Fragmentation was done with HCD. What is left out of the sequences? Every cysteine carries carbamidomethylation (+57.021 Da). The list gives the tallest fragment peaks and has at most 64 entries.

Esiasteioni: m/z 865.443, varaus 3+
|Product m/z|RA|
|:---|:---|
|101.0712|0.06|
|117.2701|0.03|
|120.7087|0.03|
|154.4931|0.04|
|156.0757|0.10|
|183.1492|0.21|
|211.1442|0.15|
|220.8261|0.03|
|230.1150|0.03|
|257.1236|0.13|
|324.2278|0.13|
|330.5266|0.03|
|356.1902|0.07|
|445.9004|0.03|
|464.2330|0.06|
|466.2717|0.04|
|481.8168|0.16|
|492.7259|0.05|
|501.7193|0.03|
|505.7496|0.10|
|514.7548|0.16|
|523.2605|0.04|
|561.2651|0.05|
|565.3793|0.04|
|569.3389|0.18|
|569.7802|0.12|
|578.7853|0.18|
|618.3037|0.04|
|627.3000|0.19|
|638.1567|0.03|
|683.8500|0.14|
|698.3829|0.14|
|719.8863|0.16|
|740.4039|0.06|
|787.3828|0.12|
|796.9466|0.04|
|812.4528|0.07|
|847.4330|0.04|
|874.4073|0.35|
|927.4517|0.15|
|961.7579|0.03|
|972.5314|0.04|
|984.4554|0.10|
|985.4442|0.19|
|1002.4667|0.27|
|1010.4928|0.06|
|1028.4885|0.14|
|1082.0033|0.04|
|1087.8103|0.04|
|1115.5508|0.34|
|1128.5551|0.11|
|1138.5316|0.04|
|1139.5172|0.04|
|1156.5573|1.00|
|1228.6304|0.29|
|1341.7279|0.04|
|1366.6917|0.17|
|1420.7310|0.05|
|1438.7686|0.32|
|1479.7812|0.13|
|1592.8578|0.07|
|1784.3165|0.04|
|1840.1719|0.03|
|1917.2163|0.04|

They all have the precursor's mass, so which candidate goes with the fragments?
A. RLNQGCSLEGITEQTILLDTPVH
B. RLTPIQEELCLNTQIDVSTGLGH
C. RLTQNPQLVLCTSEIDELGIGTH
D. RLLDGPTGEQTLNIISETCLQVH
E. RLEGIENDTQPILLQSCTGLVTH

Option E. Ion matches (b and y): 4 for A, 1 for B, 2 for C, 1 for D and 26 for E.

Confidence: 99%
Explained peaks: 156.08 (y1), 257.12 (y2), 356.19 (y3), 787.38 (y7), 874.41 (y8), 1002.47 (y9), 1115.55 (y10), 1228.63 (y11), 1341.73 (y12), 1438.77 (y13), 719.89 (y13^2+), 569.34 (b5), 698.38 (b6), 927.45 (b8), 464.23 (b8^2+), 1028.49 (b9), 514.75 (b9^2+), 1156.56 (b10), 578.79 (b10^2+), 627.30 (b11^2+), 1366.69 (b12), 683.85 (b12^2+), 1479.78 (b13), 740.40 (b13^2+), 1592.86 (b14), 796.95 (b14^2+), 984.46 (y9-H2O), 985.44 (y9-NH3), 492.73 (y9-H2O^2+), 1010.49 (b9-H2O), 505.75 (b9-H2O^2+), 1138.53 (b10-H2O), 1139.52 (b10-NH3), 569.78 (b10-H2O^2+), 618.30 (b11-H2O^2+), 1128.56 (a10), 183.15 (PI-CO internal), 211.14 (PI internal), 230.12 (TQ internal), 324.23 (PIL internal), 101.07 (Q immonium)